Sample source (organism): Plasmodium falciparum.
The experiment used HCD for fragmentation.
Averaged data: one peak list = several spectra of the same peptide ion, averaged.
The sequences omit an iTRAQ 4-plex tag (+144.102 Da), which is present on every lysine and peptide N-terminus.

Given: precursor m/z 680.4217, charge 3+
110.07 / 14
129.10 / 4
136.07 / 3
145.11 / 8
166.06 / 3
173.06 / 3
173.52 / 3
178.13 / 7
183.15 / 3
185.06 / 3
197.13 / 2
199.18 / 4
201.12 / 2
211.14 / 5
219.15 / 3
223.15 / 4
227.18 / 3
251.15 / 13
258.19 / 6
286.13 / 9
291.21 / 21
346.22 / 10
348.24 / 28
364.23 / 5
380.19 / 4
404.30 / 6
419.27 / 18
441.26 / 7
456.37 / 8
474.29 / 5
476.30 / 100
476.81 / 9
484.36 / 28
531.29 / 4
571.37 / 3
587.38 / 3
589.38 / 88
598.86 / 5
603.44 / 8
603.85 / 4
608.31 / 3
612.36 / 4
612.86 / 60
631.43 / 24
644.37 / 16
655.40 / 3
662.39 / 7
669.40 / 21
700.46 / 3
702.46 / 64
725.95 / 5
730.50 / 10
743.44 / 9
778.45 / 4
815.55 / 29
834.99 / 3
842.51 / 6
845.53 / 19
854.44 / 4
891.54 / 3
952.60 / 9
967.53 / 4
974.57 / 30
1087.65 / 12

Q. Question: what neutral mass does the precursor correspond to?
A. 2038.243 Da, the result of (m/z minus 1.00728) times 3.

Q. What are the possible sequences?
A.
1) IILFVDEIHLLLGAGK - confident, 99%

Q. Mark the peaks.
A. 291.21 (y1); 348.24 (y2); 419.27 (y3); 476.30 (y4); 589.38 (y5); 702.46 (y6); 815.55 (y7); 952.60 (y8); 476.81 (y8^2+); 778.45 (y13^2+); 834.99 (y14^2+); 891.54 (y15^2+); 258.19 (b1); 484.36 (b3); 631.43 (b4); 730.50 (b5); 845.53 (b6); 974.57 (b7); 1087.65 (b8); 612.86 (b9^2+); 669.40 (b10^2+); 725.95 (b11^2+); 603.85 (b9-H2O^2+); 456.37 (a3); 603.44 (a4); 199.18 (internal-IL-CO); 223.15 (internal-IH-CO); 227.18 (internal-IL); 251.15 (internal-IH); 364.23 (internal-IHL); 380.19 (internal-EIH); 110.07 (immonium H); 145.11 (intact tag)

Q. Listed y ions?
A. y1, y2, y3, y4, y5, y6, y7, y8, y13, y14 and y15.

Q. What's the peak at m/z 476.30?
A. m/z 476.30 is y4: the last 4 residues (GAGK), charge 1+.

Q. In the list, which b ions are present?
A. b1, b3, b4, b5, b6, b7, b8, b9, b10 and b11.